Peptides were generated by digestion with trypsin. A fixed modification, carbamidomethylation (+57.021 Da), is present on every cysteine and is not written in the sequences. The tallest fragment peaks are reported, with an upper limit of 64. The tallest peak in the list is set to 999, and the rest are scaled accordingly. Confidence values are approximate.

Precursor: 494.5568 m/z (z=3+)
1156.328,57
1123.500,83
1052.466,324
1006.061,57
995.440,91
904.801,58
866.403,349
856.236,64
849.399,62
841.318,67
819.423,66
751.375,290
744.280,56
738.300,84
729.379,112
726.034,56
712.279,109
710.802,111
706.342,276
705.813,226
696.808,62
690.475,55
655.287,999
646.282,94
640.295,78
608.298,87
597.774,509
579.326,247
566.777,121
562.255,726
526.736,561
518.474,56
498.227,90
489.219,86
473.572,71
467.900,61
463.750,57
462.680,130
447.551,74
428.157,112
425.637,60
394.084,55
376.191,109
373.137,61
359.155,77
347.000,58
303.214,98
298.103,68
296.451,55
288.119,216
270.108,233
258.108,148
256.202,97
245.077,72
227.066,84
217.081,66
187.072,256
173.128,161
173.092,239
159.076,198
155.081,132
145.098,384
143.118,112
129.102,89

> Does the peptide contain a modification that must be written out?
Modifications to report: none.

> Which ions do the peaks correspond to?
y2+ +RK 303.214; y4+ +FE 579.326; y6+ +GD 751.375; y6++ 376.191; y7+ +D 866.403; y8+ +E 995.440; y8++ 498.227; y9+ +G 1052.466; y9++ 526.736; y10+ +A 1123.500; y10++ 562.255; y11++ +A 597.774; y12++ +D 655.287; y13++ +T 705.813; b2+ +AT 173.092; b3+ +D 288.119; b4+ +A 359.155; y1-H2O+ 129.102; y8-H2O++ 489.219; y12-H2O++ 646.282; y13-H2O++ 696.808; b2-H2O+ 155.081; b3-H2O+ 270.108; a2+ 145.098; int(DA-CO) 159.076; int(DA) 187.072; int(TD) 217.081; int(ED-H2O) 227.066; int(ED) 245.077; int(DAA) 258.108; int(AGED) 373.137

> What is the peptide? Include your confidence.
ATDAAGEDGDFERK
Chance of being right: 99%

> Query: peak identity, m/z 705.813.
The ion y13++ gives the peak at m/z 705.813; it corresponds to the last 13 residues (TDAAGEDGDFERK), charge 2+.

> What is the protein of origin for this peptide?
Phosphoglycerate mutase,2,3-bisphosphoglycerate-independent (cbdbA718, A0A916KM86), residues 295 to 308.